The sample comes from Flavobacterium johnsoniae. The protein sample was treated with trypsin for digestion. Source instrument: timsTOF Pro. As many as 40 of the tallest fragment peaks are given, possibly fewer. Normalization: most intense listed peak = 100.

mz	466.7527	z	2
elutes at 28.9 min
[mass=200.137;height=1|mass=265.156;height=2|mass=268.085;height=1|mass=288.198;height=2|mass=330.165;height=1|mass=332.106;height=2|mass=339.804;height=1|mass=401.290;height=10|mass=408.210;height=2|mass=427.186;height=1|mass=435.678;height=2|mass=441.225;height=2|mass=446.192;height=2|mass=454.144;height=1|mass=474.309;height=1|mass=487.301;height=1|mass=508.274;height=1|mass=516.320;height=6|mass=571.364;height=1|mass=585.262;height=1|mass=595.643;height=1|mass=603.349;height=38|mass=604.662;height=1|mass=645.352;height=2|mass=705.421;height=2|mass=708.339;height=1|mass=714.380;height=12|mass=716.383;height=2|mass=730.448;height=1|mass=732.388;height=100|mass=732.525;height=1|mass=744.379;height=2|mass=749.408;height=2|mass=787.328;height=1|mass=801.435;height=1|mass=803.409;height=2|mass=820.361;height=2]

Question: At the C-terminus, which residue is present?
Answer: Arginine, written R.

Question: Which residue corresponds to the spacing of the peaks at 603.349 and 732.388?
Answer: The peaks are 129.039 apart, matching glutamate (E) with residue mass 129.043.

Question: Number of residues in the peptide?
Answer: 8 residues.

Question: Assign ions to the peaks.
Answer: 288.198 (y2 +IR); 401.290 (y3 +I); 516.320 (y4 +D); 603.349 (y5 +S); 732.388 (y6 +E); 330.165 (b3 +SIE); 714.380 (y6-H2O)

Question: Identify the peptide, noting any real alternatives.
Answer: SIESDIIR 0.99

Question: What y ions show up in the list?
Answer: y2, y3, y4, y5 and y6.

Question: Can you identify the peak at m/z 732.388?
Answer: m/z 732.388 represents y6, namely the last 6 residues (ESDIIR), charge 1+.

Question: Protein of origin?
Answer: DNA helicase RecQ (SAMN05444388_103268, A0A1M5KZ55), residues 221 to 228.

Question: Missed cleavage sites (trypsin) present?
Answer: None present.